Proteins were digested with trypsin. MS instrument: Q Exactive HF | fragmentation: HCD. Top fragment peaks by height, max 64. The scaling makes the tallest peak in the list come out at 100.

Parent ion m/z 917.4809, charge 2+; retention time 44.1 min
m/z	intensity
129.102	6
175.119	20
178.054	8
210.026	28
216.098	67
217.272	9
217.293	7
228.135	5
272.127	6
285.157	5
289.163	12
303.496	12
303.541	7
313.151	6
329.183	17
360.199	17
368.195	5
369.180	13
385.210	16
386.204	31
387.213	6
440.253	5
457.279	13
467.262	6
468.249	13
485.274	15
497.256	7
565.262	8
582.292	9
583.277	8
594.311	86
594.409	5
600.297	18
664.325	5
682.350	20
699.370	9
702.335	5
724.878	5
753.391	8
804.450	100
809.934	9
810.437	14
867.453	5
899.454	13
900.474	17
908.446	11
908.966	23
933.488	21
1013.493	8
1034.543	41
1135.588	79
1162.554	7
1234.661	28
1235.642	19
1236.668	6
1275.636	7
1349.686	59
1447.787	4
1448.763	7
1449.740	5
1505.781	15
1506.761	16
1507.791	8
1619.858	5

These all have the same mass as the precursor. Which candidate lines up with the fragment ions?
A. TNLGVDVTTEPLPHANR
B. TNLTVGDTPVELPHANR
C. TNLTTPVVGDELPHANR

It's A: TNLGVDVTTEPLPHANR.

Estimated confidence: 0.99
Fragment annotation: 175.119 [y1], 289.163 [y2], 360.199 [y3], 497.256 [y4], 594.311 [y5], 804.450 [y7], 933.488 [y8], 1034.543 [y9], 1135.588 [y10], 1234.661 [y11], 1349.686 [y12], 1448.763 [y13], 724.878 [y13^2], 1505.781 [y14], 753.391 [y14^2], 809.934 [y15^2], 216.098 [b2], 329.183 [b3], 386.204 [b4], 485.274 [b5], 600.297 [b6], 699.370 [b7], 368.195 [b4-H2O], 369.180 [b4-NH3], 467.262 [b5-H2O], 468.249 [b5-NH3], 582.292 [b6-H2O], 583.277 [b6-NH3], 682.350 [b7-NH3], 1013.493 [b10-NH3], 457.279 [a5], 908.966 [p-NH3^2], 228.135 [internal NL], 272.127 [internal GVD], 285.157 [internal NLG], 385.210 [internal LGVD], 810.437 [y15^2+i]